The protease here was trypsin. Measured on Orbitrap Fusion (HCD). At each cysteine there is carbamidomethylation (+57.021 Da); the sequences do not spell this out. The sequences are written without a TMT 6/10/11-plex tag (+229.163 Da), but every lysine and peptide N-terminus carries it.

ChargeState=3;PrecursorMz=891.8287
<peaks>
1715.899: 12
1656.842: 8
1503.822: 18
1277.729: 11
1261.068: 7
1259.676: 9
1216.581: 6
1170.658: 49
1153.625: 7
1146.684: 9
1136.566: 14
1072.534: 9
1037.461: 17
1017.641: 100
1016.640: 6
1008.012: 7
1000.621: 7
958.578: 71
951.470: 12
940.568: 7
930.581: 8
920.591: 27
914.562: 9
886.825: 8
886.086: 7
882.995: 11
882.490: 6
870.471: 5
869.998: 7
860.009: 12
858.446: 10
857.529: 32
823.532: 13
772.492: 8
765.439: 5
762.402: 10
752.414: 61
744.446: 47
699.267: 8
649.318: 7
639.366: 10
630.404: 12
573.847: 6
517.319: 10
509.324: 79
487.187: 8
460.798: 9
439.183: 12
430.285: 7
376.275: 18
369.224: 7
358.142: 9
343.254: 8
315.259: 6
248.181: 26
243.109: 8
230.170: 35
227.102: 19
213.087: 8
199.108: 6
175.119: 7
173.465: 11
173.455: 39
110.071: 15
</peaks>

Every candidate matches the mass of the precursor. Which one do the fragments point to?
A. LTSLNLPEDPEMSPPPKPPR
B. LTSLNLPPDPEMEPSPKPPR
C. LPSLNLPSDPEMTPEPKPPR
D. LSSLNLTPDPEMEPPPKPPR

D, which is LSSLNLTPDPEMEPPPKPPR.

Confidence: 0.99
Explained peaks:
175.119	y1+
199.108	internal-TP
213.087	internal-PD
227.102	internal-PE
230.170	cleaved tag
315.259	a1+
343.254	b1+
358.142	internal-PEM
369.224	y3+
430.285	b2+
439.183	internal-PDPE
460.798	y6++
487.187	internal-PEME
509.324	y7++
517.319	b3+
573.847	y8++
630.404	b4+
639.366	y9++
699.267	internal-PDPEME
744.446	b5+
752.414	y11++
823.532	y5+
857.529	b6+
858.446	y13++
920.591	y6+
930.581	a7+
940.568	b7-H2O+
958.578	b7+
1000.621	y7-NH3+
1017.641	y7+
1146.684	y8+
1153.625	b9-NH3+
1170.658	b9+
1277.729	y9+
1503.822	y11+
1656.842	b13+
1715.899	y13+